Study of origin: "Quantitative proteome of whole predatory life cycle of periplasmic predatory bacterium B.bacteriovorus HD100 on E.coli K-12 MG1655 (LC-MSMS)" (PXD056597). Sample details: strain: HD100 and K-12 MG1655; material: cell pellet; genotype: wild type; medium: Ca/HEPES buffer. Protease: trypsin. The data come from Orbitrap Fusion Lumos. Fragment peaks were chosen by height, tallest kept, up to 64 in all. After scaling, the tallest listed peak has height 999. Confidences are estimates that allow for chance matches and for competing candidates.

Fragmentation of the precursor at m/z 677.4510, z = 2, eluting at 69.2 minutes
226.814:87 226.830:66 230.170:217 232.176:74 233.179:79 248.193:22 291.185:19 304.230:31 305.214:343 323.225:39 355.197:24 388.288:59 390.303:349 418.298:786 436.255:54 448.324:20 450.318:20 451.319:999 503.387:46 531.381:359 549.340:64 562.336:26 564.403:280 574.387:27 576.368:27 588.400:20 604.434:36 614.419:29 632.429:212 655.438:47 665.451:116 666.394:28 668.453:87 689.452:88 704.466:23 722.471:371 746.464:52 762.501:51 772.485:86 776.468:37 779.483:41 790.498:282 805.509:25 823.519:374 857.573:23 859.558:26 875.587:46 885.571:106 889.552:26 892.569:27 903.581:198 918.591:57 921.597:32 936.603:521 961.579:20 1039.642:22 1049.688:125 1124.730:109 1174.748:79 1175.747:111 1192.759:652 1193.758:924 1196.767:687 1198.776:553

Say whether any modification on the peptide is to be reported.
Yes, it is modified: a TMTpro tag on the N-terminus and a TMTpro tag on K7.

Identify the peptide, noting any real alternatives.
[+304.2071]-ILTGTIK[+304.2071], probability 99%

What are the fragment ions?
y(1) (451.319), b(1) (418.298), y(6) (936.603), y(5) (823.519), y(4) (722.471), b(2) (531.381), a(1) (390.303), whole tag (305.214), b(5) (790.498), y(2) (564.403), b(3) (632.429), b(6) (903.581), y(3) (665.451), b(6)-H2O (885.571), b(4) (689.452), b(5)-H2O (772.485), y(6)-H2O (918.591), a(5) (762.501), a(6) (875.587), a(2) (503.387), a(3) (604.434), b(3)-H2O (614.419), y(5)-H2O (805.509), y(4)-H2O (704.466)

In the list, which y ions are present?
y1, y2, y3, y4, y5 and y6.

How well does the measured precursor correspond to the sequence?
The calculated m/z is 677.4517, so the error is -1.0 ppm.